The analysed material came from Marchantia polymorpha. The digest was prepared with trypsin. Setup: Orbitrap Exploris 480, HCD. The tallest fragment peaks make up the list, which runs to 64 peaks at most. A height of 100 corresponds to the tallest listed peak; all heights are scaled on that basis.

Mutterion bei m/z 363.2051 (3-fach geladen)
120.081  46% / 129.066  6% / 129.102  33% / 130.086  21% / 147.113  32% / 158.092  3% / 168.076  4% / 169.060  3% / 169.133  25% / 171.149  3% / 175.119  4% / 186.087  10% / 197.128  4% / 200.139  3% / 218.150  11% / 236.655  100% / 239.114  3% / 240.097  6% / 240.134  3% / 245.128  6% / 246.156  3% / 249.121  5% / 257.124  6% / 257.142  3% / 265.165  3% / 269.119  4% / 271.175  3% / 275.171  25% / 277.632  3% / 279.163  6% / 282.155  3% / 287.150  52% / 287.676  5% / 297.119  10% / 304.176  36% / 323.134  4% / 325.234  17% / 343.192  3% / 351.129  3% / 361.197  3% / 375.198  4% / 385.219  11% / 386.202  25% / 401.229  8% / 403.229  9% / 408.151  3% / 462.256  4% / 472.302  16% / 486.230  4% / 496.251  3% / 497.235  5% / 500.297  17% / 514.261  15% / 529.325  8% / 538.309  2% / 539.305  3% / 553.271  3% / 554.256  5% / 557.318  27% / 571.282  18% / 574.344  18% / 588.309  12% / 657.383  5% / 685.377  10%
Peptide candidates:
1. FRPVGQQGAK (confidence 0.99)
Theoretical neutral mass: 1086.5934 Da
Precursor mass error: +0.0 ppm
Explained intensity: 68%
Bonds covered: 8 of 9
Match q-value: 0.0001
Protein match: Eukaryotic translation initiation factor 3 subunit G (AXG93_131s1360, A0A176W2J8)
Residues: 101-110
Organism: Marchantia polymorpha
Stretches of unproven order: F1-R2
Peak annotations: 287.150 -> b2-NH3; 120.081 -> imm F; 304.176 -> b2; 129.102 -> y1-H2O; 147.113 -> y1; 557.318 -> b5; 169.133 -> int. PV-CO; 386.202 -> y4-NH3; 275.171 -> y3; 130.086 -> y1-NH3; 571.282 -> y6-NH3; 500.297 -> b4; 472.302 -> a4; 514.261 -> y5-NH3; 588.309 -> y6; 218.150 -> y2; 385.219 -> y4-H2O; 685.377 -> b6; 186.087 -> int. GQ; 403.229 -> y4; 529.325 -> a5; 401.229 -> b3; 129.066 -> int. GA; 257.124 -> int. QQ; 279.163 -> b5++; 657.383 -> a6; 197.128 -> int. PV; 462.256 -> y9-NH3++; 158.092 -> int. GQ-CO; 343.192 -> b6++; 200.139 -> y2-H2O; 539.305 -> b5-H2O